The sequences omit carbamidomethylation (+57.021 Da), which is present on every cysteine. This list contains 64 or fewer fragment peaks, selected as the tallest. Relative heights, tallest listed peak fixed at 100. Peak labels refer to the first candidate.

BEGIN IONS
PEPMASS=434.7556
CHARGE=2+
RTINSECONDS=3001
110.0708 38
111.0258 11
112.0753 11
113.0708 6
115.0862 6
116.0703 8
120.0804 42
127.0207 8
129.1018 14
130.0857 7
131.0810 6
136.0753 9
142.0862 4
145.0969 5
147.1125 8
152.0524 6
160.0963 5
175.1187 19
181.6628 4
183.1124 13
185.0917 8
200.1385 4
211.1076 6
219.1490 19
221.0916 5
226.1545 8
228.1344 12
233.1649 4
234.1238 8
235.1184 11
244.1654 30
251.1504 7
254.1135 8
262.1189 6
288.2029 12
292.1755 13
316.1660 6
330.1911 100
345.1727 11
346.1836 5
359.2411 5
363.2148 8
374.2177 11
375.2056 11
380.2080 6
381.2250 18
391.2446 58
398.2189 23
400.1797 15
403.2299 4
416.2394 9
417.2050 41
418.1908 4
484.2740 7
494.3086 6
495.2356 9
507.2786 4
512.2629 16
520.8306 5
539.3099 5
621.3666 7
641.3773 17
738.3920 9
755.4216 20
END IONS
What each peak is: y1 +K = 147.1125, y2 +P = 244.1654, y3 +H = 381.2250, y4 +I = 494.3086, y5 +F = 641.3773, y6 +N = 755.4216, b2 +IN = 228.1344, b3 +F = 375.2056, y1-H2O = 129.1018, y1-NH3 = 130.0857, y2-H2O = 226.1545, y3-H2O = 363.2148, y6-NH3 = 738.3920, b2-NH3 = 211.1076, a2 = 200.1385, internal FIH = 398.2189, internal NFIH = 512.2629, Imm-H = 110.0708, Imm-F = 120.0804
Best match: INFIHPK - almost certain, 99%
Modified residues: none; Precursor error: -0.0 ppm; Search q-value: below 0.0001; From protein: Conserved protein (Rv1322A, L7N6B1); Observed mass: 867.497 Da; Stretches of unproven order: none

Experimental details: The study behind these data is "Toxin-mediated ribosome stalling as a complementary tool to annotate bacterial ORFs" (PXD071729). The sample was taken from Mycobacterium tuberculosis H37Rv. The digesting enzyme was trypsin. The measurements were made on Orbitrap Eclipse.